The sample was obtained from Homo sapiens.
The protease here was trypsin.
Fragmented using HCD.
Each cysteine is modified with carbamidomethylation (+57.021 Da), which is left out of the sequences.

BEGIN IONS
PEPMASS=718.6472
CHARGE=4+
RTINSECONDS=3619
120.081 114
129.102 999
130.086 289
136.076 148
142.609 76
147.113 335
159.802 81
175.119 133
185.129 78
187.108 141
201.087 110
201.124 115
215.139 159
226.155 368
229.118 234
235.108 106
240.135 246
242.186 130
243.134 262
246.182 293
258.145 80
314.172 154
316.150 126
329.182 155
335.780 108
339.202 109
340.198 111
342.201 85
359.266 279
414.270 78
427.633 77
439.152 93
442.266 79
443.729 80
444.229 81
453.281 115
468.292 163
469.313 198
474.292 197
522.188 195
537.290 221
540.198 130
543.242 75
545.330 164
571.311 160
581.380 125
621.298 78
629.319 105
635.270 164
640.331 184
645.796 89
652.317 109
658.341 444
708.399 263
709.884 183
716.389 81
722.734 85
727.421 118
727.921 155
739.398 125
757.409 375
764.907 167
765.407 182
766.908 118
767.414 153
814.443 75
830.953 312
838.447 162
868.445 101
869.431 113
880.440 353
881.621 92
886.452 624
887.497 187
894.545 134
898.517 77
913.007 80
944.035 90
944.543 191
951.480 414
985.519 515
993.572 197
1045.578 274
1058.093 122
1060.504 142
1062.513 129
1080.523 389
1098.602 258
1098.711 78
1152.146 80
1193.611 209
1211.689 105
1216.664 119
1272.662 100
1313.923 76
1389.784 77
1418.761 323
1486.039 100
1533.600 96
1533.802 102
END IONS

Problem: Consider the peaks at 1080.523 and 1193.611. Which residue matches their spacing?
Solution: The observed gap, 113.088, agrees with the residue mass of leucine or isoleucine (L/I), 113.084.

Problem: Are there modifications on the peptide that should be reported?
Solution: No, there is none to report.

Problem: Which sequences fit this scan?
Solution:
* KEALESVEVLIKNPKLEAGDYADLVK | very high

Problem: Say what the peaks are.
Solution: y1 +K 147.113, y2 +V 246.182, y3 +L 359.266, y4 +D 474.292, y5 +A 545.330, y6 +Y 708.399, y8 +GD 880.440, y9 +A 951.480, y10 +E 1080.523, y11 +L 1193.611, y13 +PK 1418.761, y13++ 709.884, y14++ +N 766.908, y15++ +K 830.953, y16++ +I 887.497, y17++ +L 944.035, y18++ +V 993.572, y19++ +E 1058.093, b2 +KE 258.145, b3 +A 329.182, b4 +L 442.266, b5 +E 571.311, b6 +S 658.341, b7 +V 757.409, b8 +E 886.452, b8++ 443.729, b9 +V 985.519, b10 +L 1098.602, b11 +I 1211.689, b13++ +KN 727.421, b23+++ 838.447, y1-H2O 129.102, y1-NH3 130.086, y10-H2O 1062.513, b2-H2O 240.135, b6-H2O 640.331, b7-H2O 739.398, b8-H2O 868.445, b8-NH3 869.431, a4 414.270, internal AL 185.129, internal SV 187.108, internal EA 201.087, internal VE-CO 201.124, internal LE-CO 215.139, internal PK 226.155, internal VE 229.118, internal YA 235.108, internal IK 242.186, internal LE 243.134, internal EAL 314.172, internal ESV 316.150, internal KNP 340.198, internal EVL 342.201, internal IKNP 453.281, internal KNPK 468.292, internal LIKN 469.313, imm Y 136.076, b8++ M+1 444.229, b13++ M+1 727.921, y14++ M+1 767.414, y17++ M+1 944.543

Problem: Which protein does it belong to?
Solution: Cytoskeleton-associated protein 5 (CKAP5, Q14008), residues 297 to 322.

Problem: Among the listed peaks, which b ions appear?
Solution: b2, b3, b4, b5, b6, b7, b8, b9, b10, b11, b13 and b23.

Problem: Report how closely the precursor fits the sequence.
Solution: The expected m/z is 718.6483, making the error -1.5 ppm.

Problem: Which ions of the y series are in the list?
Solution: y1, y2, y3, y4, y5, y6, y8, y9, y10, y11, y13, y14, y15, y16, y17, y18 and y19.